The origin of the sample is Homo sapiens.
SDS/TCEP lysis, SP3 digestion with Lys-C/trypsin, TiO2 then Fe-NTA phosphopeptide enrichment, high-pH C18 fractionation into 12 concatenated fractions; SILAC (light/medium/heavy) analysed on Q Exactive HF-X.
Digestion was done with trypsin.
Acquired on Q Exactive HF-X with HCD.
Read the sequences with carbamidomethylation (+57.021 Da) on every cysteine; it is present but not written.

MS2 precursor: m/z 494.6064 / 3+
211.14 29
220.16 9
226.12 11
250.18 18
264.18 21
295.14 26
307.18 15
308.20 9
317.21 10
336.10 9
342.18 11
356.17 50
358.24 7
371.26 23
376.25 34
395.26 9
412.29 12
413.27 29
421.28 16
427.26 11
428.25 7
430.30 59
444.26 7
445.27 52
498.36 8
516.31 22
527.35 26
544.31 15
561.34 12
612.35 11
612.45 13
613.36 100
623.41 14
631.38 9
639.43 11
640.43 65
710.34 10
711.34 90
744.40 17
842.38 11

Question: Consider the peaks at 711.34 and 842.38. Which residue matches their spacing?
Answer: The gap is 131.04, which matches methionine (M), residue mass 131.04.

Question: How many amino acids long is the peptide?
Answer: Its length is 13 residues.

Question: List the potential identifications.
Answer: SK(+4)PIPIMPAS(ph)PQK(+4) (99%)

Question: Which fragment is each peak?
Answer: 211.14 PI internal | 220.16 b2 | 226.12 PQ internal | 264.18 b5++ | 307.18 y6-H3PO4++ | 308.20 PIP internal | 317.21 b3 | 336.10 PAS(ph) internal | 342.18 PIM internal | 356.17 y6++ | 358.24 y3-H2O | 376.25 y3 | 412.29 b4-H2O | 413.27 b4-NH3 | 421.28 PIPI internal | 430.30 b4 | 445.27 y4-H3PO4 | 516.31 y5-H3PO4 | 527.35 b5 | 613.36 y6-H3PO4 | 623.41 b6-NH3 | 640.43 b6 | 711.34 y6 | 744.40 y7-H3PO4 | 842.38 y7